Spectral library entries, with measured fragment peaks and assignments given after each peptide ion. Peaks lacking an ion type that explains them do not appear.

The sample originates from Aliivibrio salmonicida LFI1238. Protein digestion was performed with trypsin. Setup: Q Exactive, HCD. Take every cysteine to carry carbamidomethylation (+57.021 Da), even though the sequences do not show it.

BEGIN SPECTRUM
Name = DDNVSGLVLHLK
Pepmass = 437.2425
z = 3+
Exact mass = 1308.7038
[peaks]
• m/z 110.072 intensiteit 97 [H immonium]
• m/z 129.102 intensiteit 60 [y1-H2O]
• m/z 130.086 intensiteit 43 [y1-NH3]
• m/z 147.113 intensiteit 65 [y1]
• m/z 203.066 intensiteit 93 [a2]
• m/z 213.051 intensiteit 12 [b2-H2O]
• m/z 231.061 intensiteit 90 [b2]
• m/z 242.186 intensiteit 9 [y2-H2O]
• m/z 255.673 intensiteit 10 [y4(2+)]
• m/z 258.145 intensiteit 42 [int(SGL)]
• m/z 260.197 intensiteit 46 [y2]
• m/z 270.181 intensiteit 8 [int(GLV)]
• m/z 305.208 intensiteit 17 [y5(2+)]
• m/z 327.093 intensiteit 15 [b3-H2O]
• m/z 345.104 intensiteit 44 [b3]
• m/z 350.218 intensiteit 54 [int(VLH)]
• m/z 357.212 intensiteit 15 [int(VSGL)]
• m/z 361.749 intensiteit 12 [y6(2+)]
• m/z 364.233 intensiteit 35 [int(LHL)]
• m/z 379.244 intensiteit 8 [y3-H2O]
• m/z 390.260 intensiteit 25 [y7(2+)]
• m/z 397.255 intensiteit 78 [y3]
• m/z 416.176 intensiteit 9 [a4]
• m/z 433.776 intensiteit 24 [y8(2+)]
• m/z 444.172 intensiteit 8 [b4]
• m/z 463.302 intensiteit 18 [int(LVLH)]
• m/z 492.329 intensiteit 10 [y4-H2O]
• m/z 510.340 intensiteit 99 [y4]
• m/z 609.408 intensiteit 100 [y5]
• m/z 722.492 intensiteit 17 [y6]
• m/z 779.513 intensiteit 39 [y7]
• m/z 866.545 intensiteit 49 [y8]
END SPECTRUM
Reliability: almost certain

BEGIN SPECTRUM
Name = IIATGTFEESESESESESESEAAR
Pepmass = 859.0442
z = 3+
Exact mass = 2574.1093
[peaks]
• m/z 185.128 intensiteit 3 [int(IA)]
• m/z 189.087 intensiteit 23 [int(ES-CO)]
• m/z 199.071 intensiteit 50 [int(ES-H2O)]
• m/z 199.180 intensiteit 55 [a2]
• m/z 217.082 intensiteit 56 [int(ES)]
• m/z 227.175 intensiteit 42 [b2]
• m/z 229.129 intensiteit 4 [y2-NH3]
• m/z 241.082 intensiteit 4 [int(EE-H2O)]
• m/z 242.113 intensiteit 4 [int(TGT-H2O)]
• m/z 246.156 intensiteit 17 [y2]
• m/z 249.123 intensiteit 5 [int(TF)]
• m/z 259.092 intensiteit 5 [int(EE)]
• m/z 260.124 intensiteit 3 [int(TGT)]
• m/z 277.118 intensiteit 11 [int(FE)]
• m/z 286.103 intensiteit 33 [int(SES-H2O)]
• m/z 288.119 intensiteit 5 [int(SEA)]
• m/z 298.212 intensiteit 15 [b3]
• m/z 300.167 intensiteit 4 [y3-NH3]
• m/z 304.114 intensiteit 16 [int(SES)]
• m/z 317.193 intensiteit 34 [y3]
• m/z 328.113 intensiteit 15 [int(EES-H2O)]
• m/z 331.160 intensiteit 3 [int(ATGT)]
• m/z 346.123 intensiteit 6 [int(EES)]
• m/z 399.260 intensiteit 6 [b4]
• m/z 406.160 intensiteit 7 [int(FEE)]
• m/z 433.156 intensiteit 8 [int(ESES)]
• m/z 435.188 intensiteit 3 [int(GTFE)]
• m/z 446.235 intensiteit 18 [y4]
• m/z 533.268 intensiteit 60 [y5]
• m/z 539.318 intensiteit 7 [b6-H2O]
• m/z 557.331 intensiteit 4 [b6]
• m/z 644.299 intensiteit 5 [y6-H2O]
• m/z 662.310 intensiteit 32 [y6]
• m/z 686.387 intensiteit 8 [b7-H2O]
• m/z 704.397 intensiteit 4 [b7]
• m/z 731.331 intensiteit 6 [y7-H2O]
• m/z 749.341 intensiteit 100 [y7]
• m/z 815.429 intensiteit 7 [b8-H2O]
• m/z 833.443 intensiteit 6 [b8]
• m/z 878.384 intensiteit 39 [y8]
• m/z 944.471 intensiteit 6 [b9-H2O]
• m/z 947.405 intensiteit 11 [y9-H2O]
• m/z 962.481 intensiteit 7 [b9]
• m/z 965.416 intensiteit 90 [y9]
• m/z 1031.505 intensiteit 5 [b10-H2O]
• m/z 1049.519 intensiteit 3 [b10]
• m/z 1076.450 intensiteit 8 [y10-H2O]
• m/z 1094.458 intensiteit 24 [y10]
• m/z 1160.546 intensiteit 5 [b11-H2O]
• m/z 1163.478 intensiteit 10 [y11-H2O]
• m/z 1178.557 intensiteit 4 [b11]
• m/z 1181.491 intensiteit 41 [y11]
• m/z 1247.577 intensiteit 5 [b12-H2O]
• m/z 1292.523 intensiteit 4 [y12-H2O]
• m/z 1310.533 intensiteit 9 [y12]
• m/z 1379.554 intensiteit 5 [y13-H2O]
• m/z 1397.566 intensiteit 14 [y13]
• m/z 1613.641 intensiteit 5 [y15]
END SPECTRUM
Reliability: almost certain

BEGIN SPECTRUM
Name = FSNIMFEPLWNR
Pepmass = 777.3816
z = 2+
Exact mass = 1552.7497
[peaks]
• m/z 120.081 intensiteit 83 [F immonium]
• m/z 158.092 intensiteit 3 [y1-NH3]
• m/z 159.091 intensiteit 9 [W immonium]
• m/z 175.119 intensiteit 20 [y1]
• m/z 183.149 intensiteit 10 [int(PL-CO)]
• m/z 184.071 intensiteit 3 [int(SN-H2O)]
• m/z 200.139 intensiteit 35 [int(NI-CO)]
• m/z 202.082 intensiteit 21 [int(SN)]
• m/z 207.113 intensiteit 16 [a2]
• m/z 211.144 intensiteit 9 [int(PL)]
• m/z 217.097 intensiteit 9 [b2-H2O]
• m/z 217.137 intensiteit 4 [int(IM-CO)]
• m/z 228.134 intensiteit 15 [int(NI)]
• m/z 235.108 intensiteit 17 [b2]
• m/z 245.131 intensiteit 4 [int(IM)]
• m/z 249.123 intensiteit 3 [int(FE-CO)]
• m/z 251.121 intensiteit 8 [int(MF-CO)]
• m/z 272.135 intensiteit 6 [y2-NH3]
• m/z 277.118 intensiteit 5 [int(FE)]
• m/z 279.116 intensiteit 7 [int(MF)]
• m/z 289.162 intensiteit 11 [y2]
• m/z 297.155 intensiteit 4 [int(SNI-H2O)]
• m/z 301.130 intensiteit 3 [int(WN)]
• m/z 315.166 intensiteit 16 [int(SNI)]
• m/z 321.155 intensiteit 3 [a3]
• m/z 331.140 intensiteit 24 [b3-H2O]
• m/z 332.124 intensiteit 3 [b3-NH3]
• m/z 349.150 intensiteit 51 [b3]
• m/z 359.174 intensiteit 5 [int(NIM)]
• m/z 397.224 intensiteit 4 [int(PLW)]
• m/z 399.203 intensiteit 3 [y6-NH3(2+)]
• m/z 408.159 intensiteit 2 [int(MFE)]
• m/z 434.239 intensiteit 26 [a4]
• m/z 444.226 intensiteit 2 [b4-H2O]
• m/z 446.206 intensiteit 3 [int(SNIM)]
• m/z 458.214 intensiteit 5 [y3-NH3]
• m/z 462.234 intensiteit 12 [b4]
• m/z 475.242 intensiteit 9 [y3]
• m/z 511.266 intensiteit 3 [int(PLWN)]
• m/z 576.248 intensiteit 3 [b5-NH3]
• m/z 588.325 intensiteit 3 [y4]
• m/z 593.275 intensiteit 3 [b5]
• m/z 651.325 intensiteit 3 [y10-H2O(2+)]
• m/z 668.351 intensiteit 11 [y5-NH3]
• m/z 685.377 intensiteit 100 [y5]
• m/z 796.409 intensiteit 6 [y6-H2O]
• m/z 814.420 intensiteit 35 [y6]
• m/z 944.469 intensiteit 3 [y7-NH3]
• m/z 961.488 intensiteit 72 [y7]
• m/z 1075.504 intensiteit 3 [y8-NH3]
• m/z 1092.529 intensiteit 78 [y8]
• m/z 1205.614 intensiteit 10 [y9]
• m/z 1319.658 intensiteit 3 [y10]
END SPECTRUM
Reliability: almost certain